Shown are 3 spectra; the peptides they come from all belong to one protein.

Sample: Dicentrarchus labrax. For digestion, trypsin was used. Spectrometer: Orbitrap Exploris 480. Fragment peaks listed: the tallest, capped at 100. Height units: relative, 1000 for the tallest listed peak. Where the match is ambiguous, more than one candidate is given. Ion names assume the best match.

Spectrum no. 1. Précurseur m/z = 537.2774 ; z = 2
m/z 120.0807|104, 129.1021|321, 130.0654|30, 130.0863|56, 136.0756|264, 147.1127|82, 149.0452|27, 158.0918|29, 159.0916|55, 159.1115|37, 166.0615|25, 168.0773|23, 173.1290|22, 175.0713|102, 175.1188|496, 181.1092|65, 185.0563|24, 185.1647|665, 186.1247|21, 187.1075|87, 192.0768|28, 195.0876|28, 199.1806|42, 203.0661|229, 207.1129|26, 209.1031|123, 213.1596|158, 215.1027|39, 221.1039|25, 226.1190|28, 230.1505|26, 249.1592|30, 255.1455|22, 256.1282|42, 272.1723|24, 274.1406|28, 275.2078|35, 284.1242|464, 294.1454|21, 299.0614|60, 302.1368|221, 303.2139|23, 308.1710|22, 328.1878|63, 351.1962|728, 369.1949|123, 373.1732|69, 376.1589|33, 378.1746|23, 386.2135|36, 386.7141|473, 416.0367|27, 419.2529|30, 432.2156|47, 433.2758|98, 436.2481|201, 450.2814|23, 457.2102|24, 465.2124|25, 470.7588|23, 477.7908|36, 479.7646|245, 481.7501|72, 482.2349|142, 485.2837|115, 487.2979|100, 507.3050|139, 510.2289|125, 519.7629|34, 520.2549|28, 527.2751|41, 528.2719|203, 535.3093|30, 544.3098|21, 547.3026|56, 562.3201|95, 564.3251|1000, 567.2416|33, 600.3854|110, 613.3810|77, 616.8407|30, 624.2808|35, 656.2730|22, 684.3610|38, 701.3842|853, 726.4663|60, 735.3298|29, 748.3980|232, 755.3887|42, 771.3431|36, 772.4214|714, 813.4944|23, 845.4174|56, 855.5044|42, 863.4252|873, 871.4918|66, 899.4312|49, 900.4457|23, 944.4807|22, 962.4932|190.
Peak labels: 120.0807 Imm-F, 158.0918 y1-NH3, 159.1115 SV-CO internal, 175.0713 a2, 175.1188 y1, 181.1092 AH-CO internal, 185.0563 b2-H2O, 187.1075 SV internal, 195.0876 HG internal, 203.0661 b2, 209.1031 AH internal, 274.1406 a3, 302.1368 b3, 303.2139 y2, 308.1710 VAH internal, 351.1962 y6^2, 373.1732 b4, 386.7141 y7^2, 436.2481 y8^2, 450.2814 y3, 470.7588 y9-H2O^2, 479.7646 y9^2, 482.2349 a5, 507.3050 y4, 510.2289 b5, 528.2719 parent-H2O^2, 547.3026 y5-NH3, 564.3251 y5, 684.3610 y6-NH3, 701.3842 y6, 755.3887 y7-NH3, 771.3431 b8, 772.4214 y7, 871.4918 y8, 899.4312 b9
Likeliest peptide: DSVAHGGFKR
Probability: 99%

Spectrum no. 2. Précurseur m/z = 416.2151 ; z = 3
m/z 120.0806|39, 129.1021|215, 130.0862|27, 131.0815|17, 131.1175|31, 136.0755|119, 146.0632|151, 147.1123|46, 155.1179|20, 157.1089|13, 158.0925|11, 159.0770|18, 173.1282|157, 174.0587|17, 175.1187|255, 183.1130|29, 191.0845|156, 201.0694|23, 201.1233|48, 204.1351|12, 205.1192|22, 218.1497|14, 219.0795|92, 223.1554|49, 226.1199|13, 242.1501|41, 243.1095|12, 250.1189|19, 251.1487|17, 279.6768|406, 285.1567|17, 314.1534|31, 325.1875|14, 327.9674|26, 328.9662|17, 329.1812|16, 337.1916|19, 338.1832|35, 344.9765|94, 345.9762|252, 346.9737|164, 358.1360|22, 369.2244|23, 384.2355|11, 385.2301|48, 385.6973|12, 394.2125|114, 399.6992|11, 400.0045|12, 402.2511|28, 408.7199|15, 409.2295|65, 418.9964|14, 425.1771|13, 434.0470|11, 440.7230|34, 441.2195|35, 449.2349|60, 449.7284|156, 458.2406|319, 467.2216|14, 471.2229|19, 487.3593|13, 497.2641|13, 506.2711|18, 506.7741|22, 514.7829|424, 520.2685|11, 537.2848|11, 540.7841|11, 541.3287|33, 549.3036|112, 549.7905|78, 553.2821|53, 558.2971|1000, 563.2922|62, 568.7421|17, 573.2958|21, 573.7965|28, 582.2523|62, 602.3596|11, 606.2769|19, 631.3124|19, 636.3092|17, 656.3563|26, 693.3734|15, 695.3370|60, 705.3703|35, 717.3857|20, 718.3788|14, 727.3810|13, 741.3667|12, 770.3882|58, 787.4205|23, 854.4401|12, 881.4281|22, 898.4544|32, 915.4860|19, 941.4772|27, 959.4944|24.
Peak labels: 157.1089 y1-H2O, 158.0925 y1-NH3, 173.1282 SL-CO internal, 175.1187 y1, 183.1130 SL-H2O internal, 191.0845 a2, 201.0694 b2-H2O, 201.1233 SL internal, 219.0795 b2, 242.1501 LQ internal, 243.1095 QN internal, 279.6768 y5^2, 314.1534 b3-H2O, 329.1812 SLQ internal, 337.1916 y6^2, 358.1360 QNN[+0.9840] internal, 384.2355 GVAR internal, 385.2301 y3-NH3, 385.6973 y7-NH3^2, 394.2125 y7^2, 402.2511 y3, 449.7284 y8-NH3^2, 458.2406 y8^2, 471.2229 LQNN[+0.9840] internal, 506.2711 y9-NH3^2, 506.7741 y9-NH3^2 iso1, 514.7829 y9^2, 549.7905 y10-NH3^2, 558.2971 y10^2, 656.3563 y6-NH3, 770.3882 y7-NH3, 787.4205 y7, 898.4544 y8-NH3, 915.4860 y8
Likeliest peptide: MSLQNN[+0.9840]GVARR
Probability: 99%

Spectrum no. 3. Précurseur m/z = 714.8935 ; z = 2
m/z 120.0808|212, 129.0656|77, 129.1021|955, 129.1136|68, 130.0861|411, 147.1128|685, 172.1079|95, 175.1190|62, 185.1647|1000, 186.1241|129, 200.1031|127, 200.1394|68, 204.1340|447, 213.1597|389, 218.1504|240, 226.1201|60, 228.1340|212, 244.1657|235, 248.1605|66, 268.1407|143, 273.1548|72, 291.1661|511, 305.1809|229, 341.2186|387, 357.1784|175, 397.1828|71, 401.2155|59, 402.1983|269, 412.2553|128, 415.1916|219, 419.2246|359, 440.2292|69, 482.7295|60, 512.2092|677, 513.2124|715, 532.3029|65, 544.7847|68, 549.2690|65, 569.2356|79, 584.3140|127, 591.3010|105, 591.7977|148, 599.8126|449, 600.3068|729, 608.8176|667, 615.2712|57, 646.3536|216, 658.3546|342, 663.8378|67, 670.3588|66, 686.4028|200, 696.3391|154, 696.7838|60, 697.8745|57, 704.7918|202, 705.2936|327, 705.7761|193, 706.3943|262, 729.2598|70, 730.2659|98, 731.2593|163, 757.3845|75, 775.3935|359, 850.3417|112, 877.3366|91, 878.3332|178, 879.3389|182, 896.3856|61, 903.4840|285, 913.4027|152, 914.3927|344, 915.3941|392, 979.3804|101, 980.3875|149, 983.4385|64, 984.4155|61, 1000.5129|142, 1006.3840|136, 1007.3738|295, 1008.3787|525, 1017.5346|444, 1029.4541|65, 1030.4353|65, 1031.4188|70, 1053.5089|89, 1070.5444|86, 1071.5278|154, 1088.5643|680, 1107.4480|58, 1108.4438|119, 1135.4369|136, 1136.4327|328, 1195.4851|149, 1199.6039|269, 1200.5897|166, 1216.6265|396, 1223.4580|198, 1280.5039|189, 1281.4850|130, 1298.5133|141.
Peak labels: 129.1021 y1-H2O, 130.0861 y1-NH3, 147.1128 y1, 172.1079 QA-CO internal, 185.1647 a2, 200.1031 QA internal, 200.1394 y2-H2O, 213.1597 b2, 218.1504 y2, 228.1340 VQ internal, 305.1809 y3, 341.2186 b3, 357.1784 ENL internal, 401.2155 y4-H2O, 402.1983 y4-NH3, 412.2553 b4, 419.2246 y4, 532.3029 y5, 544.7847 y10^2, 599.8126 y11-H2O^2, 600.3068 y11-NH3^2, 608.8176 y11^2, 646.3536 y6, 658.3546 y12^2, 757.3845 y7-H2O, 775.3935 y7, 903.4840 y8, 1000.5129 y9-NH3, 1017.5346 y9, 1070.5444 y10-H2O, 1071.5278 y10-NH3, 1088.5643 y10, 1199.6039 y11-NH3, 1216.6265 y11
Likeliest peptide: LVQANKENLNSAK
Probability: 99%

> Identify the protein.
Inter-alpha-trypsin inhibitor heavy chain 3b, tandem duplicate 1 (LOC127372346, A0A8P4KPX1).

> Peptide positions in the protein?
LVQANKENLNSAK (320-332), MSLQNNGVARR (418-428), DSVAHGGFKR (756-765).

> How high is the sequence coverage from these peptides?
Covered: 34 of 919 residues = 4%.